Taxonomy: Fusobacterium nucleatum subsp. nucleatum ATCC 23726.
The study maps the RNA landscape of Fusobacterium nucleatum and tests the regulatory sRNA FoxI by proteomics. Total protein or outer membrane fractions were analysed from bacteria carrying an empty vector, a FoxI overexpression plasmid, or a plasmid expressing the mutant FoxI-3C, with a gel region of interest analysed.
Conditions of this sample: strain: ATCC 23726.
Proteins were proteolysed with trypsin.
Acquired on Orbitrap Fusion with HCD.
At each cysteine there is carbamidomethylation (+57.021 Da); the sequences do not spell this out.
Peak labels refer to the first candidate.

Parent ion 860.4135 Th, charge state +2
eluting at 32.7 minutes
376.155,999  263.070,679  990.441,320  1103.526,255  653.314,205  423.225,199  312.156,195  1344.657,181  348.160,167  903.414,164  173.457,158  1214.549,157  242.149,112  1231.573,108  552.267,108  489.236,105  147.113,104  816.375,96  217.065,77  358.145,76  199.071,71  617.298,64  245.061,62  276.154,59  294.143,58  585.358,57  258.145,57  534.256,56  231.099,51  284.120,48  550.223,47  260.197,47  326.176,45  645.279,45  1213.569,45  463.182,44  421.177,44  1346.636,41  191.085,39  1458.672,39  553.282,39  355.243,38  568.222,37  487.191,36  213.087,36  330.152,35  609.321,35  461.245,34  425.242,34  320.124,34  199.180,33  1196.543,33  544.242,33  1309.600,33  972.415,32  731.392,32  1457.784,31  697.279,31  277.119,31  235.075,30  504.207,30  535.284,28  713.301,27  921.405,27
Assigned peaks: 147.113 y1, 199.071 b2-CH4SO, 213.087 TE-H2O internal, 231.099 TE internal, 235.075 a2, 242.149 LQ internal, 245.061 b2-H2O, 258.145 y2-H2O, 263.070 b2, 276.154 y2, 277.119 EF internal, 312.156 b3-CH4SO, 348.160 a3, 358.145 b3-H2O, 376.155 b3, 423.225 y3, 425.242 b4-CH4SO, 461.245 a4, 489.236 b4, 534.256 y4-H2O, 552.267 y4, 617.298 b5, 653.314 y5, 816.375 y6, 903.414 y7, 990.441 y8, 1103.526 y9, 1213.569 y10-H2O, 1214.549 y10-NH3, 1231.573 y10, 1344.657 y11
Match: M(ox)DILQLSSYTEFEK - 99%
Mods: oxidation on M1
Elemental formula: C76H118N16O27S
Theoretical neutral mass: 1718.8073 Da
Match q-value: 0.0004
Protein: Lon protease (lon, Q8RHK0)
Location: 479-492
Neutral mass: 1718.812 Da